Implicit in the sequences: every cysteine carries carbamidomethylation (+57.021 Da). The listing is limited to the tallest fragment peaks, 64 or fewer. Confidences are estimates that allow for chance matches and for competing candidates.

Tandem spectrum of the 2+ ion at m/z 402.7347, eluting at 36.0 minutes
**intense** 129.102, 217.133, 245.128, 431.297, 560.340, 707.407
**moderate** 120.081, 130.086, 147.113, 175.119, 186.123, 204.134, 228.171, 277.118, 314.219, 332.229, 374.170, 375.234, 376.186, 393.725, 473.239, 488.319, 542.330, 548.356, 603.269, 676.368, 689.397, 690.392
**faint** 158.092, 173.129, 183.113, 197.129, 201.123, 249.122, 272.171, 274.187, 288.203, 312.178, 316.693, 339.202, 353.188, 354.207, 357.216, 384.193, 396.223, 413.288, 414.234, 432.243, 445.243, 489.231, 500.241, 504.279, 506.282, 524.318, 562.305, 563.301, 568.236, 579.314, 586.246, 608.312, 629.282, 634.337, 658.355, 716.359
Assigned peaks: 147.11 [y1 +K], 204.13 [y2 +G], 332.23 [y3 +K], 431.30 [y4 +V], 560.34 [y5 +E], 707.41 [y6 +F], 354.21 [y6(2+)], 245.13 [b2 +PF], 374.17 [b3 +E], 473.24 [b4 +V], 658.36 [b6 +KG], 129.10 [y1-H2O], 130.09 [y1-NH3], 186.12 [y2-H2O], 314.22 [y3-H2O], 413.29 [y4-H2O], 542.33 [y5-H2O], 689.40 [y6-H2O], 217.13 [a2], 445.24 [a4], 393.73 [precursor-H2O(2+)], 228.17 [int. VK], 249.12 [int. FE-CO], 277.12 [int. FE], 339.20 [int. EVK-H2O], 357.22 [int. EVK], 376.19 [int. FEV], 414.23 [int. EVKG], 504.28 [int. FEVK], 120.08 [imm. F]
Putative IDs: {"PFEVKGK": "firm, 99%"}
PTMs: none | Formula: C38H61N9O10 | Monoisotopic mass: 803.4541 Da | Precursor mass error: +0.9 ppm | Intensity explained: 81% | Bond coverage: 6 of 6 | Protein match: Aminoacyl tRNA synthase complex-interacting multifunctional protein 1 (AIMP1, Q12904) | Residues: 292-298 | Taxon: Homo sapiens | Measured neutral mass: 803.455 Da

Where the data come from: Derived from Homo sapiens. Fragmentation | HCD.